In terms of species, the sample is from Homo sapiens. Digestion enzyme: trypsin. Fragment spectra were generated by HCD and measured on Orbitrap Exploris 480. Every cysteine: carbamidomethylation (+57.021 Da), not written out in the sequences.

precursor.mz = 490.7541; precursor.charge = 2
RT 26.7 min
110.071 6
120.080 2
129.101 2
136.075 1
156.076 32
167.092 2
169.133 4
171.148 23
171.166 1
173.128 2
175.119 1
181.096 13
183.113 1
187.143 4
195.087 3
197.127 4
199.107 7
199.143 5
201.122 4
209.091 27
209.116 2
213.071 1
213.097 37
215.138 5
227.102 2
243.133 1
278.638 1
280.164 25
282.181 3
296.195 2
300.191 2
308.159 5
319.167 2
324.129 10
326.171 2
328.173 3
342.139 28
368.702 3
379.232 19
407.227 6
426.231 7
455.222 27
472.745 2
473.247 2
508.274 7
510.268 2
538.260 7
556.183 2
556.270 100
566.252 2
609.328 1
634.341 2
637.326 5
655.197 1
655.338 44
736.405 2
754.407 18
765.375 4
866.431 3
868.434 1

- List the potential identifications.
  EPVVTLEGH
Chance of being right: 99%

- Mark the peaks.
  556.27 y5; 655.34 y6; 213.10 y2; 156.08 y1; 342.14 y3; 209.09 b2-H2O; 455.22 y4; 171.15 int. VV-CO; 754.41 y7; 324.13 y3-H2O; 538.26 y5-H2O; 508.27 b5-H2O; 199.11 a2; 426.23 y8^2+; 110.07 immonium H; 407.23 b4-H2O; 199.14 int. VV; 308.16 b3-H2O; 215.14 int. TL; 637.33 y6-H2O; 201.12 int. VT; 169.13 int. PV-CO; 187.14 int. TL-CO; 197.13 int. PV; 282.18 int. VVT-H2O; 368.70 y7-H2O^2+; 328.17 y6^2+; 195.09 y2-H2O; 227.10 b2; 300.19 int. VVT; 296.20 int. PVV; 173.13 int. VT-CO; 319.17 y6-H2O^2+; 326.17 b3; 183.11 int. VT-H2O; 278.64 y5^2+; 243.13 int. LE

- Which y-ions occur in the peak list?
  y1, y2, y3, y4, y5, y6, y7 and y8.

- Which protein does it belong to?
  Coronin-1A (CORO1A, P31146), residues 122 to 130.